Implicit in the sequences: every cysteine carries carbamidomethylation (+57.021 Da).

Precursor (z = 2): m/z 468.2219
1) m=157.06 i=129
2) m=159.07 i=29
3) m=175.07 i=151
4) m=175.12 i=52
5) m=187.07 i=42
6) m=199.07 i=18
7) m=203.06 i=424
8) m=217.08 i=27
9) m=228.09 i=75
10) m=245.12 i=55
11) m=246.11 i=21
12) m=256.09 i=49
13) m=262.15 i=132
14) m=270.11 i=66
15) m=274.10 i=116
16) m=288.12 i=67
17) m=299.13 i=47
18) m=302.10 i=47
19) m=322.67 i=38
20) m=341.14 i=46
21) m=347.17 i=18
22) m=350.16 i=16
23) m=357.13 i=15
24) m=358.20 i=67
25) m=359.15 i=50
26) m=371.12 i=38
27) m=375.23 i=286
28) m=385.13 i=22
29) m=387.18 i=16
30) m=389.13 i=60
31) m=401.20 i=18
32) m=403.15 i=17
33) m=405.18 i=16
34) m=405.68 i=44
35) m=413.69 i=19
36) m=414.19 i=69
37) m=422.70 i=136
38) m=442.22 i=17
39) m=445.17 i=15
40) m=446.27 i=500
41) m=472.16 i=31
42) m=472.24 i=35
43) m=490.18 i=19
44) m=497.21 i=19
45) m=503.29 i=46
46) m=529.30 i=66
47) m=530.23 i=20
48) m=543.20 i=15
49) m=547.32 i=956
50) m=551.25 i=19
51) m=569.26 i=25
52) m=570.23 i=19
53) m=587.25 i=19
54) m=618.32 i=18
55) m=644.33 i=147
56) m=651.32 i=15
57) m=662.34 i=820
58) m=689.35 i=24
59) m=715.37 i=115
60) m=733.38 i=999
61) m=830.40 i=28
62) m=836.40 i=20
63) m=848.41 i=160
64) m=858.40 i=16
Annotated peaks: 175.07 = a2, 175.12 = y1, 199.07 = internal DT-H2O, 203.06 = b2, 217.08 = internal DT, 245.12 = y2-NH3, 246.11 = a3, 256.09 = b3-H2O, 262.15 = y2, 270.11 = internal ADT-H2O, 274.10 = b3, 288.12 = internal ADT, 302.10 = internal DAD, 322.67 = y6-H2O++, 358.20 = y3-NH3, 359.15 = internal ADTA, 371.12 = b4-H2O, 375.23 = y3, 389.13 = b4, 401.20 = internal DTAL, 403.15 = internal DADT, 446.27 = y4, 472.16 = b5-H2O, 490.18 = b5, 529.30 = y5-H2O, 543.20 = b6-H2O, 547.32 = y5, 644.33 = y6-H2O, 662.34 = y6, 715.37 = y7-H2O, 733.38 = y7, 830.40 = y8-H2O, 848.41 = y8
Top candidate: SDADTALSR
Probability correct: 99%
Mods: none; Molecular formula: C36H62N12O17; Monoisotopic mass: 934.4356 Da; Intensity explained: 84%; Cleavages seen: 8 of 8; Observed mass: 934.429 Da; Order not fixed by the main ion series: none

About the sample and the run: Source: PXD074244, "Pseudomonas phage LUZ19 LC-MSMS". The sample analysed here came from Pseudomonas phage LUZ19. Proteomic characterisation of purified virions of the lytic Pseudomonas aeruginosa phage LUZ19, done alongside cryo-electron microscopy of the virion structure and cryo-electron tomography of its attachment to host cells. A single sample was analysed to identify the virion proteins. SDT buffer lysis (SDS, DTT, 95°C), FASP trypsin digestion; nanoLC on Acclaim PepMap C18 (100 min gradient) with Impact II QTOF, CaptiveSpray nanoBooster, data-dependent CID MS/MS. Proteins were subjected to digestion with trypsin. The instrument used was impact II.